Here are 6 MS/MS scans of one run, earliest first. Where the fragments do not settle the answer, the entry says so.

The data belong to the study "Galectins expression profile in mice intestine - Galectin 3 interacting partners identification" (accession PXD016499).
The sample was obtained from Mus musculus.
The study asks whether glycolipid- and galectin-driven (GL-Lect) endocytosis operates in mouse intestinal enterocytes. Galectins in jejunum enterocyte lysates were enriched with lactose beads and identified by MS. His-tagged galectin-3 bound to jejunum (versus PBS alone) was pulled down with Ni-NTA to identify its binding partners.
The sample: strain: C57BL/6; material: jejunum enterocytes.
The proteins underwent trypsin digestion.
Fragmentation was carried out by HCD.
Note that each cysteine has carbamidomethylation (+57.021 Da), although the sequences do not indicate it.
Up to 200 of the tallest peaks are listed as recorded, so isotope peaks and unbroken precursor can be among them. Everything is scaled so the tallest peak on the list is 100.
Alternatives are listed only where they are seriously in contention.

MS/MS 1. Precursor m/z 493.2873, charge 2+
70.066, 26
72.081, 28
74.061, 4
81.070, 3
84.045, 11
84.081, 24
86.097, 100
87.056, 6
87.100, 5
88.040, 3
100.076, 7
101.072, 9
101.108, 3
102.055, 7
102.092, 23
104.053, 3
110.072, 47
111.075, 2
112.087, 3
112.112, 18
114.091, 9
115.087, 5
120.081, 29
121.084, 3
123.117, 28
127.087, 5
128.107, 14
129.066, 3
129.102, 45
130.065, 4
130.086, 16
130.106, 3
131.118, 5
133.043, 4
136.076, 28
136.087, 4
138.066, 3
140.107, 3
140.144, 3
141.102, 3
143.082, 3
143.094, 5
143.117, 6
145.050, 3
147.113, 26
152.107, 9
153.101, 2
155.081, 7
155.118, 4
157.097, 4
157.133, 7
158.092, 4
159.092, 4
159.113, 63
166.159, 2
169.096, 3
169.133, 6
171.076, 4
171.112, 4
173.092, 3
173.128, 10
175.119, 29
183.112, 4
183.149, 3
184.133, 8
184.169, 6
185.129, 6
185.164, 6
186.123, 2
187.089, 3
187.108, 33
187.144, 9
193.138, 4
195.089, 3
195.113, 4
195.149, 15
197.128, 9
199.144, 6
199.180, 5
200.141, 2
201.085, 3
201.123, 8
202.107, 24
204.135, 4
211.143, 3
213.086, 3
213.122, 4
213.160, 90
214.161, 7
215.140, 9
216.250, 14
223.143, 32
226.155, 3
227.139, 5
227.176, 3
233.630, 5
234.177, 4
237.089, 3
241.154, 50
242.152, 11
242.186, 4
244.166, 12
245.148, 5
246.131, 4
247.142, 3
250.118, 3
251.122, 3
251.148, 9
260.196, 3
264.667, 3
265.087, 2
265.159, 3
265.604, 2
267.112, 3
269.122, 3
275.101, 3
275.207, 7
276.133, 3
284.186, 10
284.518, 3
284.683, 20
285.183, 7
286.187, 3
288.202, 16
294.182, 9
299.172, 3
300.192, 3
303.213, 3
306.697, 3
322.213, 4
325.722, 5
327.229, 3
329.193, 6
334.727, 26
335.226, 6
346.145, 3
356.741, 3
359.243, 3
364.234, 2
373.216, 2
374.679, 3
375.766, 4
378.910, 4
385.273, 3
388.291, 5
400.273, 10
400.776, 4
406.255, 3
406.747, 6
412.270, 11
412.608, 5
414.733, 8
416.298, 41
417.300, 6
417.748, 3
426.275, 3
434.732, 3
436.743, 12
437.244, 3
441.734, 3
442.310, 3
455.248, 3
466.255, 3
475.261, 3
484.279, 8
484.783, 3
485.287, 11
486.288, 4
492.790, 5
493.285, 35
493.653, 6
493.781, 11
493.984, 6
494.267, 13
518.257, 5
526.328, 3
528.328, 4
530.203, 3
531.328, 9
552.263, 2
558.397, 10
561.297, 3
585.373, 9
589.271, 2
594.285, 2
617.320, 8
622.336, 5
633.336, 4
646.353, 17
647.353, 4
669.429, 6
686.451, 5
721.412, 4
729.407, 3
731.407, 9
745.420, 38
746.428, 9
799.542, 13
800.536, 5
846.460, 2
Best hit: (+26.02)-LTVDDIRK - tentative
Interpreted peaks:
72.081: Imm-V
74.061: Imm-T
84.081: Imm-K-NH3
86.097: Imm-L/I
87.100: Imm-L/I 13C
88.040: Imm-D
101.108: Imm-K
112.087: Imm-R-NH3
112.112: a1
129.102: y1-H2O
130.086: y1-NH3
130.106: y1-H2O 13C
140.107: b1
147.113: y1
213.160: a2
214.161: a2 13C
223.143: b2-H2O
241.154: b2
303.213: y2
322.213: b3-H2O
373.216: y6^2+
414.733: y7-H2O^2+
416.298: y3
417.300: y3 13C
455.248: b4
484.279: parent-H2O^2+
484.783: parent-H2O^2+ 13C
493.285: parent^2+
531.328: y4
552.263: b5-H2O
646.353: y5
647.353: y5 13C
745.420: y6
746.428: y6 13C
846.460: y7

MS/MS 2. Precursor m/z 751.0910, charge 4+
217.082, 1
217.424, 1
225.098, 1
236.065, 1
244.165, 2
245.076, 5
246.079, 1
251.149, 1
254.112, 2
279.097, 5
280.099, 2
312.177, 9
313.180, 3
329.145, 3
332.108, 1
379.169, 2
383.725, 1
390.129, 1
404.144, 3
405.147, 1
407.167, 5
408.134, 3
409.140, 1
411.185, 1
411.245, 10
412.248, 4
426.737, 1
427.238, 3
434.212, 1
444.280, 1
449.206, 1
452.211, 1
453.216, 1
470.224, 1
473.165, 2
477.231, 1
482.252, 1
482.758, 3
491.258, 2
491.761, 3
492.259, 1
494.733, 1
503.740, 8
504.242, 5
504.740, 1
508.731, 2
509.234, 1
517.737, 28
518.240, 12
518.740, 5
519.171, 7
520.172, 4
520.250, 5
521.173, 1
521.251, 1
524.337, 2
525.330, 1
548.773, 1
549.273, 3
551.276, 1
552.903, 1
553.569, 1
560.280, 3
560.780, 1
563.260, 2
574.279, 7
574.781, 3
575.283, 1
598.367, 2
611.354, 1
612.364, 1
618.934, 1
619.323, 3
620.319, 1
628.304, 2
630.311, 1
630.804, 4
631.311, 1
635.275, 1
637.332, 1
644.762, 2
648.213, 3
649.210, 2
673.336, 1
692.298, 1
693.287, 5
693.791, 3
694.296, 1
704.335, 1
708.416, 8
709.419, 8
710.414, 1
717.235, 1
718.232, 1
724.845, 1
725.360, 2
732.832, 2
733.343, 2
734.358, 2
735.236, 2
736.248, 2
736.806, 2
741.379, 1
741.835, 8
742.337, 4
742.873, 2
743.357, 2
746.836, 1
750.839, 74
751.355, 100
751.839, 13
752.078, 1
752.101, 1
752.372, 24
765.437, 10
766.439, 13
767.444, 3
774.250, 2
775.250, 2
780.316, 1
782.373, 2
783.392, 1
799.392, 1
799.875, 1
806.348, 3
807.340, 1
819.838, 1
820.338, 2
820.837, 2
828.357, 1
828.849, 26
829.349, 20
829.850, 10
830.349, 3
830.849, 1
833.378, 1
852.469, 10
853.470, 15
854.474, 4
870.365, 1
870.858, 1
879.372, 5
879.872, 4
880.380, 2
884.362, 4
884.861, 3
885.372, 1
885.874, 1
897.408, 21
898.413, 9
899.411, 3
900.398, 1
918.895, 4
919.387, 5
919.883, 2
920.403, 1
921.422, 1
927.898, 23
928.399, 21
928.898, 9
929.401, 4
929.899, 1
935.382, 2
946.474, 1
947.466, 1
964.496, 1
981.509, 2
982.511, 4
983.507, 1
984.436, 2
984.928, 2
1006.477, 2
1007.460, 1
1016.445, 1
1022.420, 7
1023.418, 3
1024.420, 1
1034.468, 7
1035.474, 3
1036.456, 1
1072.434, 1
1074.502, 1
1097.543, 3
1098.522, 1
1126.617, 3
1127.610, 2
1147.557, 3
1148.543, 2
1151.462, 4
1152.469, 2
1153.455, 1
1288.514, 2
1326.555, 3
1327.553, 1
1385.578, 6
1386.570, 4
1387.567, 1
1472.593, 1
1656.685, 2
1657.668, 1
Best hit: (+26.02)-EGGHIVYDHLPTPSSPHESENEECVR - leaning
Interpreted peaks:
217.082: internal ES
251.149: internal HI
279.097: internal YD
280.099: internal YD 13C
379.169: a4
407.167: b4
434.212: y3
449.206: b8^2+
470.224: internal PTPSS
492.259: a5
508.731: b9-H2O^2+
509.234: b9-H2O^2+ 13C
517.737: b9^2+
518.240: b9^2+ 13C
518.740: b9^2+ 13C2
520.250: b5
521.251: b5 13C
552.903: y14^3+
563.260: y4
574.279: b10^2+
574.781: b10^2+ 13C
575.283: b10^2+ 13C2
618.934: y16^3+
619.323: b6
635.275: internal PSSPHE
644.762: y10^2+
673.336: b12^2+
692.298: y5
693.287: y11^2+
693.791: y11^2+ 13C
694.296: y11^2+ 13C2
736.806: y12^2+
746.836: parent-NH3^4+
780.316: y13^2+
782.373: b7
799.875: b15-H2O^2+
806.348: y6
819.838: y14-H2O^2+
820.338: y14-NH3^2+
820.837: y14-NH3^2+ 13C
828.849: y14^2+
829.349: y14^2+ 13C
829.850: y14^2+ 13C2
830.349: y14^2+ 13C3
870.365: y15-H2O^2+
879.372: y15^2+
879.872: y15^2+ 13C
880.380: y15^2+ 13C2
897.408: b8
898.413: b8 13C
899.411: b8 13C2
918.895: y16-H2O^2+
927.898: y16^2+
928.399: y16^2+ 13C
928.898: y16^2+ 13C2
929.401: y16^2+ 13C3
935.382: y7
984.436: y17^2+
1006.477: a9
1016.445: b9-H2O
1022.420: y8
1023.418: y8 13C
1024.420: y8 13C2
1034.468: b9
1035.474: b9 13C
1147.557: b10
1151.462: y9
1152.469: y9 13C
1288.514: y10
1385.578: y11
1386.570: y11 13C
1387.567: y11 13C2
1472.593: y12
1656.685: y14

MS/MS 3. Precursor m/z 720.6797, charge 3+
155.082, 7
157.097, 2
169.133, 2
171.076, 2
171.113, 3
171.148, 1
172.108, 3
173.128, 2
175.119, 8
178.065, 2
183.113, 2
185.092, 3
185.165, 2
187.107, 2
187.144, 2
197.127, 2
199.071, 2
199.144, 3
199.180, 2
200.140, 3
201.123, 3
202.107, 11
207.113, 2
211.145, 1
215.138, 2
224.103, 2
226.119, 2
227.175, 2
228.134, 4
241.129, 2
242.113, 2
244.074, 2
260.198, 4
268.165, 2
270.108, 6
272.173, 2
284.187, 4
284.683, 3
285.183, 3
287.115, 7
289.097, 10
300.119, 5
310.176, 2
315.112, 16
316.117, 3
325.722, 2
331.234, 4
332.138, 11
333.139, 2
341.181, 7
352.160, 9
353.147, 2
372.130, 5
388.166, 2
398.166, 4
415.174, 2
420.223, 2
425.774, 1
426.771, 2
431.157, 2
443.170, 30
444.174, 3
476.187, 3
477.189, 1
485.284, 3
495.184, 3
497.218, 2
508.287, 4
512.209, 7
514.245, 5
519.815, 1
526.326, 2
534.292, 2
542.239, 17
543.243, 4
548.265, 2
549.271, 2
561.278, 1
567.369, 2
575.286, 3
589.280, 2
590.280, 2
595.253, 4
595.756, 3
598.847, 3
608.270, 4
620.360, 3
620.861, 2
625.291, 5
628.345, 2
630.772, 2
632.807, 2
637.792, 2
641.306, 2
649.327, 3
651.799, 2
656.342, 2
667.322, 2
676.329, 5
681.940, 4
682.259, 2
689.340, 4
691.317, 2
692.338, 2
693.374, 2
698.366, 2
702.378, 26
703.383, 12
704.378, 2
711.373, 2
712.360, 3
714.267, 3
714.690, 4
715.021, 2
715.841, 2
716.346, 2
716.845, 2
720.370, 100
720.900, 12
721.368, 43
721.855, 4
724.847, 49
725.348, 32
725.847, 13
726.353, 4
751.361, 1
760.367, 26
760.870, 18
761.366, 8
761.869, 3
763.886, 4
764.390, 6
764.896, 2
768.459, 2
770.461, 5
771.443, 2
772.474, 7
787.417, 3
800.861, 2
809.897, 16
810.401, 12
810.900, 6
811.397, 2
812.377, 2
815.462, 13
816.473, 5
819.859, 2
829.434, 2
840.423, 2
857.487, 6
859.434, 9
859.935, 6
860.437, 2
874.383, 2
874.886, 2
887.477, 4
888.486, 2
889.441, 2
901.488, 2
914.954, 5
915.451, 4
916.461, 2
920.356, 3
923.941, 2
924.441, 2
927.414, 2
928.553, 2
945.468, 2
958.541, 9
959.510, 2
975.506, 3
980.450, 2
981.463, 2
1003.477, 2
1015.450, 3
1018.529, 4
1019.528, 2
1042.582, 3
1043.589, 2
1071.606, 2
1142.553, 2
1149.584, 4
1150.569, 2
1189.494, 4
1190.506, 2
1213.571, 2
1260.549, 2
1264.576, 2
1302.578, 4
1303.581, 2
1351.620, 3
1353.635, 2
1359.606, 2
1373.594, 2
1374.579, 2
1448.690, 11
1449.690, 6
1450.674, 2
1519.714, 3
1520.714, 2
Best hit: (+26.02)-AGCQVVAPSDMMDGRVEAIK - fairly confident
Modifications: an acetaldehyde adduct on the N-terminus | Explained intensity: 42%
Interpreted peaks:
155.082: b2
157.097: internal PS-CO
171.113: internal VA
171.148: internal VV-CO
185.092: internal PS
199.144: internal VV
200.140: internal QV-CO
228.134: internal QV
260.198: y2
268.165: internal VAP
287.115: a3
289.097: internal CQ
300.119: internal PSD
315.112: b3
316.117: b3 13C
331.234: y3
388.166: internal CQV
415.174: a4
431.157: internal PSDM
443.170: b4
444.174: b4 13C
514.245: a5
542.239: b5
543.243: b5 13C
575.286: y10^2+
632.807: y11^2+
641.306: b6
667.322: y12-H2O^2+
676.329: y12^2+
715.841: y13-H2O^2+
716.346: y13-H2O^2+ 13C
716.845: y13-H2O^2+ 13C2
724.847: y13^2+
725.348: y13^2+ 13C
725.847: y13^2+ 13C2
726.353: y13^2+ 13C3
751.361: y14-H2O^2+
760.367: y14^2+
760.870: y14^2+ 13C
761.366: y14^2+ 13C2
761.869: y14^2+ 13C3
772.474: y7
809.897: y15^2+
810.401: y15^2+ 13C
810.900: y15^2+ 13C2
811.397: y15^2+ 13C3
859.434: y16^2+
859.935: y16^2+ 13C
860.437: y16^2+ 13C2
914.954: y17-NH3^2+
915.451: y17-NH3^2+ 13C
1003.477: y18^2+
1018.529: y9
1019.528: y9 13C
1149.584: y10
1351.620: y12
1448.690: y13
1449.690: y13 13C
1519.714: y14
1520.714: y14 13C

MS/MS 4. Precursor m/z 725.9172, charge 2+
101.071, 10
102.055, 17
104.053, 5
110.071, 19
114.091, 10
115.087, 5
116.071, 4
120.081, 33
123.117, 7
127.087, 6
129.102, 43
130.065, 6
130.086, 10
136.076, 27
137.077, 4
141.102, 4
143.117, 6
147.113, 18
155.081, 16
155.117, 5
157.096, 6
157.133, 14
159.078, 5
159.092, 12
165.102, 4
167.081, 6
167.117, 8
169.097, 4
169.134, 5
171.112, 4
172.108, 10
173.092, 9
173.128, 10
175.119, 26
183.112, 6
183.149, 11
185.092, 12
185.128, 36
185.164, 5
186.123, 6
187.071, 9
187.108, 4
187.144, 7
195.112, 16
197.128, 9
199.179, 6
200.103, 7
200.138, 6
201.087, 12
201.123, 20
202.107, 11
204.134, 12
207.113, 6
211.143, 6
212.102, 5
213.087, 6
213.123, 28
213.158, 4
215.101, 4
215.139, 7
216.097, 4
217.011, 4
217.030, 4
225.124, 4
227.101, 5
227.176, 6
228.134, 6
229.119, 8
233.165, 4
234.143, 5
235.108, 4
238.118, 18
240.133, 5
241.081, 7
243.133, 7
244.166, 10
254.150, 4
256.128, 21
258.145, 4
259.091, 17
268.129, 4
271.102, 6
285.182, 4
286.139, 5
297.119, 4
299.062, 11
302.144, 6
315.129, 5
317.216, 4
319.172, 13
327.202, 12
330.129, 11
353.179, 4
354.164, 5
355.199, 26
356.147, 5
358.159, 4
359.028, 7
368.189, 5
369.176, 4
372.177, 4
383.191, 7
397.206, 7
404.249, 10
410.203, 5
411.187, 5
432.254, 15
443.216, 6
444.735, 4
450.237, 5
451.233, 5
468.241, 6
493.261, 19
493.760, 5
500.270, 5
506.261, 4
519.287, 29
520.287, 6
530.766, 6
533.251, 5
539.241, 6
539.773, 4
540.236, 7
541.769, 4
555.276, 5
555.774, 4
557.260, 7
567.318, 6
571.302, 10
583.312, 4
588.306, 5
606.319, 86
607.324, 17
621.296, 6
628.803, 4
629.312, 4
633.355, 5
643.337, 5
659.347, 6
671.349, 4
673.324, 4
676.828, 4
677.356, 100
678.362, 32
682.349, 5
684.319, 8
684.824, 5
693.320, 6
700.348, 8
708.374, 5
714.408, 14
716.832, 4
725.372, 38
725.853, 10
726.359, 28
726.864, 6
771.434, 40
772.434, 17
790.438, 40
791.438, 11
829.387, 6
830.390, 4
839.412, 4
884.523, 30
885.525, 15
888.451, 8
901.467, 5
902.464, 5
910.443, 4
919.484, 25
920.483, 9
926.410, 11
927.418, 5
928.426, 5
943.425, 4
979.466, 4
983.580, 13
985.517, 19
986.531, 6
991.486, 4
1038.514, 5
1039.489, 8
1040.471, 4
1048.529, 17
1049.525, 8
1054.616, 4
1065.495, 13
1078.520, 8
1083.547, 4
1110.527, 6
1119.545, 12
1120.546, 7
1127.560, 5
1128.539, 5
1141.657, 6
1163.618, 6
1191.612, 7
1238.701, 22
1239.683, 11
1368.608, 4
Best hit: (+42.01)-VAPSAVLGPNVSIGK - fairly confident
Modifications: acetylation on the N-terminus | Explained intensity: 19%
Interpreted peaks:
114.091: a1
129.102: y1-H2O
130.086: y1-NH3
147.113: y1
185.128: a2
186.123: y2-H2O
187.108: y2-NH3
195.112: b2-H2O
204.134: y2
213.123: b2
317.216: y3
397.206: b4
404.249: y4
450.237: b5-H2O
468.241: b5
567.318: b6
714.408: y7
771.434: y8
772.434: y8 13C
884.523: y9
885.525: y9 13C
983.580: y10
1054.616: y11
1141.657: y12
1238.701: y13

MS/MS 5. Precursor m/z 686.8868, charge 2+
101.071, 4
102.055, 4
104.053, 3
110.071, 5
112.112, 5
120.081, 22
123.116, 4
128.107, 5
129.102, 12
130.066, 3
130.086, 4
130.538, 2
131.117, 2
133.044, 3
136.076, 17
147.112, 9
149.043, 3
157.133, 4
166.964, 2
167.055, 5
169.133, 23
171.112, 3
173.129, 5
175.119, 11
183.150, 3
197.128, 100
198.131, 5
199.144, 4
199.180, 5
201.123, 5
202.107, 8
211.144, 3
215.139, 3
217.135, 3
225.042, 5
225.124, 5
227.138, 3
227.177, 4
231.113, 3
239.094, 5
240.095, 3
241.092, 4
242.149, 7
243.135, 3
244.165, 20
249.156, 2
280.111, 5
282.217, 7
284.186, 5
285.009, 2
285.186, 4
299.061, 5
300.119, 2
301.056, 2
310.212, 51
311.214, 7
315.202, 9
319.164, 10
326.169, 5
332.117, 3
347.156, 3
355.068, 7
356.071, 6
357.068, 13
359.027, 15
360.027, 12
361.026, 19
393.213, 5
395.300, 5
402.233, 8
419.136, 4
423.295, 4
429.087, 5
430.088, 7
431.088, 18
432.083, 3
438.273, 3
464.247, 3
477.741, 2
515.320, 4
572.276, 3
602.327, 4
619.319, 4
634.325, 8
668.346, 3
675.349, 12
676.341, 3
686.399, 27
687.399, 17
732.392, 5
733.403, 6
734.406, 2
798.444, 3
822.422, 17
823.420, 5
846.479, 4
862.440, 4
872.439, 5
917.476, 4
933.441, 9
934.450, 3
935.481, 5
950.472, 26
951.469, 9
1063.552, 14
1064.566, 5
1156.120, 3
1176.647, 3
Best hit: (+26.02)-IGLIQFCLSAPK - fairly confident
Modifications: an acetaldehyde adduct on the N-terminus | Explained intensity: 51%
Interpreted peaks:
101.071: Imm-Q
112.112: a1
120.081: Imm-F
129.102: y1-H2O
130.086: y1-NH3
133.044: Imm-C(cam)
147.112: y1
169.133: a2
171.112: internal GL
173.129: internal LS-CO
197.128: b2
198.131: b2 13C
199.180: internal LI-CO
201.123: internal LS
227.138: y2-NH3
227.177: internal LI
242.149: internal IQ
244.165: y2
282.217: a3
310.212: b3
311.214: b3 13C
315.202: y3
395.300: a4
402.233: y4
423.295: b4
515.320: y5
675.349: y6
822.422: y7
823.420: y7 13C
933.441: y8-NH3
934.450: y8-NH3 13C
950.472: y8
951.469: y8 13C
1063.552: y9
1176.647: y10

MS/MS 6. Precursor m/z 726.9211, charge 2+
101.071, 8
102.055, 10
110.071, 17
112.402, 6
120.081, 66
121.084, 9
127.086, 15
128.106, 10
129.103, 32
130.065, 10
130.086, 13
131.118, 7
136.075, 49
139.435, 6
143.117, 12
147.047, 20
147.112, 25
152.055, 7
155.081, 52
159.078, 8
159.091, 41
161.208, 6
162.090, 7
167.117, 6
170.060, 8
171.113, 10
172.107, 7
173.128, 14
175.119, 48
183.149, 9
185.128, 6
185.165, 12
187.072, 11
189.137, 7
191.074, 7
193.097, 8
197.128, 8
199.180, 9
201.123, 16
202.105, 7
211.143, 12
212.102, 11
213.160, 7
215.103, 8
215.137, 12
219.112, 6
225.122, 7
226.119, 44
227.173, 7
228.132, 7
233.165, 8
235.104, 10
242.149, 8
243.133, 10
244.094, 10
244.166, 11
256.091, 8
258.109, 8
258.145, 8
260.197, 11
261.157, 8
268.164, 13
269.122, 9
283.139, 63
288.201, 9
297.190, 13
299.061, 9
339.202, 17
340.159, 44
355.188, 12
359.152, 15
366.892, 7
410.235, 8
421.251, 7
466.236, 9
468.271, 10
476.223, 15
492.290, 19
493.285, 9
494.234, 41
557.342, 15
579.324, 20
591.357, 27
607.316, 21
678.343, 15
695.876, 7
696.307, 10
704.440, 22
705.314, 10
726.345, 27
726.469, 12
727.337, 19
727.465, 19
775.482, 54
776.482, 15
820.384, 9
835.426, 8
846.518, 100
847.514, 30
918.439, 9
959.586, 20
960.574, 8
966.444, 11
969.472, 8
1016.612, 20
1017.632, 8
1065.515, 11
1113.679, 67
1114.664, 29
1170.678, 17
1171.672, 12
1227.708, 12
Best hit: (+26.02)-AGAGGPGLAALVAFVR - fairly confident
Modifications: an acetaldehyde adduct on the N-terminus | Explained intensity: 55%
Interpreted peaks:
120.081: Imm-F
121.084: Imm-F 13C
127.086: a2
143.117: internal GL-CO
155.081: b2
171.113: internal GL
175.119: y1
185.128: internal LA
185.165: internal LV-CO
212.102: internal GGP
213.160: internal LV
219.112: internal AF
226.119: b3
242.149: internal GLA
268.164: internal PGL
269.122: internal GGPG
283.139: b4
339.202: internal PGLA
340.159: b5
410.235: internal PGLAA
421.251: y3
466.236: a7
476.223: b7-H2O
492.290: y4
494.234: b7
557.342: y11^2+
579.324: a8
591.357: y5
607.316: b8
678.343: b9
704.440: y6
775.482: y7
776.482: y7 13C
846.518: y8
847.514: y8 13C
959.586: y9
1016.612: y10
1113.679: y11
1170.678: y12
1171.672: y12 13C
1227.708: y13